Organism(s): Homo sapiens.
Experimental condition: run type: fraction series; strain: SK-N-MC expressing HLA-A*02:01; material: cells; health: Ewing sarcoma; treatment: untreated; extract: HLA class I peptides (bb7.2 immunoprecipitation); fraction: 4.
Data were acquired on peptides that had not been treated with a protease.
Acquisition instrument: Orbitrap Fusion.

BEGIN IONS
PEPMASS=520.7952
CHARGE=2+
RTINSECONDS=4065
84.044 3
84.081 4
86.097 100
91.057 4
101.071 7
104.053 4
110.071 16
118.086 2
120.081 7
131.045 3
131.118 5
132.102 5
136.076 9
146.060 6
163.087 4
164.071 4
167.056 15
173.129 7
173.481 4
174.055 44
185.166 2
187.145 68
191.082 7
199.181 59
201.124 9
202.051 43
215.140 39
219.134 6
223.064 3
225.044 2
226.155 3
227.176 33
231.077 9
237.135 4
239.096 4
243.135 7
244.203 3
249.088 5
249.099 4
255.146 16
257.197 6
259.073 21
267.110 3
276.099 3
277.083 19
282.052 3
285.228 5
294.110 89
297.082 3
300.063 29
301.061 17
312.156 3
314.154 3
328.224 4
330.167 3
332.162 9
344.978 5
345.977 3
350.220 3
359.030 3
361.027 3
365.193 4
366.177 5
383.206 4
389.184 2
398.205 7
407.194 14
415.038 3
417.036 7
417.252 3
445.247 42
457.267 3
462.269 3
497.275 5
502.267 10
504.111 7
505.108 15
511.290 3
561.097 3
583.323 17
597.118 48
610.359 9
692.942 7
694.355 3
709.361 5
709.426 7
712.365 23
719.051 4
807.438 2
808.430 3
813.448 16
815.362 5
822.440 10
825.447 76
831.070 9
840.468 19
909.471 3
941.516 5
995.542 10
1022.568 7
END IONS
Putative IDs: {"VTMVIVHEI": "almost certain, 99%"}
PTMs: none | Species: Homo sapiens | Measured neutral mass: 1039.576 Da | Order taken from the database: H7-E8
Matched peaks: immonium E-H2O 84.044 | immonium L/I 86.097 | immonium M 104.053 | immonium H 110.071 | y1+ 132.102 | a2+ 173.129 | b2+ 201.124 | y2-H2O+ 243.135 | b3-H2O+ 314.154 | b3+ 332.162 | y3+ 398.205 | y4+ 497.275 | y5+ 610.359 | y6+ 709.426 | y7+ 840.468 | y8+ 941.516
Likely interfering peptide: TLLESIQHV (2+), giving y1+ 118.086 | b2+ 215.140 | y2+ 255.146 | b3+ 328.224 | y3+ 383.206 | b4+ 457.267 | y5+ 583.323 | y6+ 712.365 | y7+ 825.447